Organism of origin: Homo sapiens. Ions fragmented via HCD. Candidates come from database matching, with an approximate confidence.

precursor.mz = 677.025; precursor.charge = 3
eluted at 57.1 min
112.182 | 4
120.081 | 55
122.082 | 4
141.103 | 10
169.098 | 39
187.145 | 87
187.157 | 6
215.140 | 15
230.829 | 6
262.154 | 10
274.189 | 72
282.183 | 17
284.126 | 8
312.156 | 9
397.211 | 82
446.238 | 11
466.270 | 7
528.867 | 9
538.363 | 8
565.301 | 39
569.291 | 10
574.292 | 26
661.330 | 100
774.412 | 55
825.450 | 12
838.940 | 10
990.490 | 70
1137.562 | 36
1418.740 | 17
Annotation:
* 274.189 = y2
* 446.238 = y4
* 574.292 = y5
* 661.330 = y6
* 774.412 = y7
* 990.490 = y9
* 1137.562 = y10
* 569.291 = y10^2
* 1418.740 = y13
* 215.140 = b2
* 187.145 = a2
* 141.103 = internal PA-CO
* 169.098 = internal PA
* 282.183 = internal IPA
* 284.126 = internal DPA
* 397.211 = internal PAID
* 565.301 = internal PAIDPA
* 120.081 = Imm-F
Proposed sequence: TIPAIDPALFN(+0.98)TISQGDVR
ID confidence: 99%
Alternative assignments: none
PTMs: deamidation on N11; Formula: C90H145N23O30; Monoisotopic mass: 2028.0528 Da; Cleavages seen: 9 of 18; Source protein: Vacuolar protein sorting-associated protein VTA1 homolog (VTA1, Q9NP79); Residues: 245-263; Measured neutral mass: 2028.053 Da; Stretches of unproven order: T1-I2, P3-D6, P7-L9, N11-T12, G16-D17, V18-R19